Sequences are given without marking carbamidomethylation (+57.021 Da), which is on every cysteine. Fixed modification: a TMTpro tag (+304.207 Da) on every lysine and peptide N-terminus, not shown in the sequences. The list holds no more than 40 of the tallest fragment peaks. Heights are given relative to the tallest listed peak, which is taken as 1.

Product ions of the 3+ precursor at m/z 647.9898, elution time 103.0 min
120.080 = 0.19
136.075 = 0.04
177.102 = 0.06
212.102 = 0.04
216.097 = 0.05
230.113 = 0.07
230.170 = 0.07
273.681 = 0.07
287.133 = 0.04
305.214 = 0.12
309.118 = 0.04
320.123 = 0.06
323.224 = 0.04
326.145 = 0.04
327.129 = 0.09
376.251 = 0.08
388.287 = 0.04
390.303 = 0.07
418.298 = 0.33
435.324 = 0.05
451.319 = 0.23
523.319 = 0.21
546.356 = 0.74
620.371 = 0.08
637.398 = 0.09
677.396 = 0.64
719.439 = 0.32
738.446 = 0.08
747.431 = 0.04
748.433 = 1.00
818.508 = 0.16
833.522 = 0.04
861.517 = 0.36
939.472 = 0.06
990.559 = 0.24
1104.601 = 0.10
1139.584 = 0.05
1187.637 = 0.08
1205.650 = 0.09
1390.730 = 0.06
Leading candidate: LQMAIENTQGFDGVD
Estimated confidence: very high
PTMs: only the fixed ones
Elemental formula: C77[13C]7H133N19[15N]2O29S
Calculated mass: 1940.9474 Da
Mass error: +0.1 ppm
Intensity explained: 69%
Bond coverage: 9 of 14
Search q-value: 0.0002
Observed mass: 1940.948 Da
Assigned peaks: 748.433: b4, 546.356: b2, 677.396: b3, 861.517: b5, 418.298: b1, 990.559: b6, 120.080: Imm-F, 305.214: cleaved tag, 1104.601: b7, 1205.650: b8, 1187.637: b8-H2O, 390.303: a1, 230.113: TQ internal, 320.123: GFD internal, 1390.730: b10, 216.097: NT internal, 212.102: TQ-H2O internal, 287.133: TQG internal, 833.522: a5

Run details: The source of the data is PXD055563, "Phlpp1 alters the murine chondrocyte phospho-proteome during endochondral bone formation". Sample: Mus musculus. Conditions of this sample: material: chondrocytes; extract: total protein (unenriched); fraction: 11. Enzymatic digestion was performed using trypsin. MS instrument: Orbitrap Fusion Lumos.